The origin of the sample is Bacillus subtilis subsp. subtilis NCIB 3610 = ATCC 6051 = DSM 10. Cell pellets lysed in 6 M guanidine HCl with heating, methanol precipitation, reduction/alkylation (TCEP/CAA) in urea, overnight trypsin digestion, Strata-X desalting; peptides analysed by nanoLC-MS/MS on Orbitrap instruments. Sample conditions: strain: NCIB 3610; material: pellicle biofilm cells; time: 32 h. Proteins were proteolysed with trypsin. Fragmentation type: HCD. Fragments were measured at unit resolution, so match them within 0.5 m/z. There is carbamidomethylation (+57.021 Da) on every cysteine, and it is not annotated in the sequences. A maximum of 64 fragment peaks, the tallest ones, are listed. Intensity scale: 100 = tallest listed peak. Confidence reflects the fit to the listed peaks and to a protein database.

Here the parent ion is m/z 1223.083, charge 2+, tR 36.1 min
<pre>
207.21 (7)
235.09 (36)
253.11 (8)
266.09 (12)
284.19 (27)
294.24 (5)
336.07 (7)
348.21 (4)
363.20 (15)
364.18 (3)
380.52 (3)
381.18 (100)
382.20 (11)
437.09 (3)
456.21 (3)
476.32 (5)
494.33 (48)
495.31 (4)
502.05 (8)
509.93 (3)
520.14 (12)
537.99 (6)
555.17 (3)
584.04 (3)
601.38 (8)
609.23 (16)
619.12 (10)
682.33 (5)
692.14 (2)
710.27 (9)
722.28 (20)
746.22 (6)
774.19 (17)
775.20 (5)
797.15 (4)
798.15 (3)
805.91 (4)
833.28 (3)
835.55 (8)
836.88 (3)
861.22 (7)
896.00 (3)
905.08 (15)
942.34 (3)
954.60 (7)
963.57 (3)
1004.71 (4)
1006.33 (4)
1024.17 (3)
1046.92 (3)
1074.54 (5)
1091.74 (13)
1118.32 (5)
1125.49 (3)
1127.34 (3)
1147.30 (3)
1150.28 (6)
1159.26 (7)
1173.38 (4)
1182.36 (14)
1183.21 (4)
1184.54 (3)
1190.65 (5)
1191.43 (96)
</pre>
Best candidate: GMM(+15.99)TTVHSYTNDQQILDLPHK
P(correct): 70%
Alternative assignments: GM(+15.99)MTTVHSYTNDQQILDLPHK - 30%
Too few site-determining ions to place the modification firmly.
Identified fragments for the leading candidate: 284.19 -> y2+ | 381.18 -> y3+ | 494.33 -> y4+ | 722.28 -> y6+ | 835.55 -> y7+ | 963.57 -> y8+ | 1091.74 -> y9+ | 905.08 -> y15++ | 954.60 -> y16++ | 336.07 -> b3+ | 437.09 -> b4+ | 774.19 -> b7+ | 861.22 -> b8+ | 1125.49 -> b10+ | 266.09 -> y2-H2O+ | 363.20 -> y3-H2O+ | 476.32 -> y4-H2O+ | 1074.54 -> y9-NH3+ | 520.14 -> b5-H2O+ | 619.12 -> b6-H2O+ | 1006.33 -> b9-H2O+ | 746.22 -> a7+ | 833.28 -> a8+ | 609.23 -> y5+ or a6+ | 382.20 -> y3+ isotope | 495.31 -> y4+ isotope | 775.20 -> b7+ isotope